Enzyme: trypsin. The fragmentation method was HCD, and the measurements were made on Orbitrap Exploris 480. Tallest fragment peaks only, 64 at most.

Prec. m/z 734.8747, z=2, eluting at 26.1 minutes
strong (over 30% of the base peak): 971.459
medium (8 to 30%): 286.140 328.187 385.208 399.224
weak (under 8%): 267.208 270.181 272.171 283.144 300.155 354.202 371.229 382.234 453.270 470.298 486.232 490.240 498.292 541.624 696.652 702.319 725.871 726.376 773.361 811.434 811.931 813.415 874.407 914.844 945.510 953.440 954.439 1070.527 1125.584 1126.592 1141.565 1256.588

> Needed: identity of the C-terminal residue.
It is arginine (R).

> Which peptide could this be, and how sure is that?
{"VLDAVPTAPDWER": "99%"}

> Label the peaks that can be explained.
490.240 → y3
702.319 → y5
773.361 → y6
874.407 → y7
971.459 → y8
486.232 → y8^2
1070.527 → y9
1141.565 → y10
1256.588 → y11
328.187 → b3
399.224 → b4
498.292 → b5
953.440 → y8-H2O
954.439 → y8-NH3
371.229 → a4
470.298 → a5
725.871 → precursor-H2O^2
286.140 → internal DAV
300.155 → internal LDA
726.376 → precursor-H2O^2 M+1

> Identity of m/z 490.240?
The ion observed at m/z 490.240 is y3. It represents the last 3 residues (WER), charge 1+.

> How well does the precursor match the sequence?
m/z calculated: 734.8752. Resulting error: -0.6 ppm.